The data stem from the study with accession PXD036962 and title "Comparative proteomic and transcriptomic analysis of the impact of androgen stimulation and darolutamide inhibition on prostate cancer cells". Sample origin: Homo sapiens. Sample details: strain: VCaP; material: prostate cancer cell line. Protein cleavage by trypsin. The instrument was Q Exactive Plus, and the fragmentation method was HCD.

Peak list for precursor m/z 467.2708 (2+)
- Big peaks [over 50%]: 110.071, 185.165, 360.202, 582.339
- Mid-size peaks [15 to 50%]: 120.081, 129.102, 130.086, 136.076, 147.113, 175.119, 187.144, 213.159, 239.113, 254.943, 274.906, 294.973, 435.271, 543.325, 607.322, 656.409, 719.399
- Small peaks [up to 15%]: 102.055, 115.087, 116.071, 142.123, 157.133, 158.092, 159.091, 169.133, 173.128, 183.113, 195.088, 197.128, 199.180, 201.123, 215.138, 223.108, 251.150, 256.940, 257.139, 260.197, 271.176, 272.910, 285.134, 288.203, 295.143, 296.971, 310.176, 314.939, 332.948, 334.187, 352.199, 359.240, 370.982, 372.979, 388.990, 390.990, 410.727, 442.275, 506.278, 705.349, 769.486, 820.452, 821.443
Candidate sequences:
1. LTHFFLR - 0.99
PTMs: none; Chemical formula: C46H68N12O9; Calculated mass: 932.5232 Da; Backbone bonds with an ion: 6 of 6; Protein match: TLC domain-containing protein 1 (TLCD1, Q96CP7); Position in protein: 190-196; Measured neutral mass: 932.527 Da
Peaks accounted for: 110.071 imm(H); 120.081 imm(F); 158.092 y1-NH3; 175.119 y1; 187.144 a2; 197.128 b2-H2O; 215.138 b2; 239.113 internal TH; 257.139 internal HF-CO; 271.176 y2-NH3; 285.134 internal HF; 288.203 y2; 295.143 internal FF; 334.187 b3-H2O; 352.199 b3; 360.202 y5(2+); 410.727 y6(2+); 435.271 y3; 582.339 y4; 719.399 y5; 820.452 y6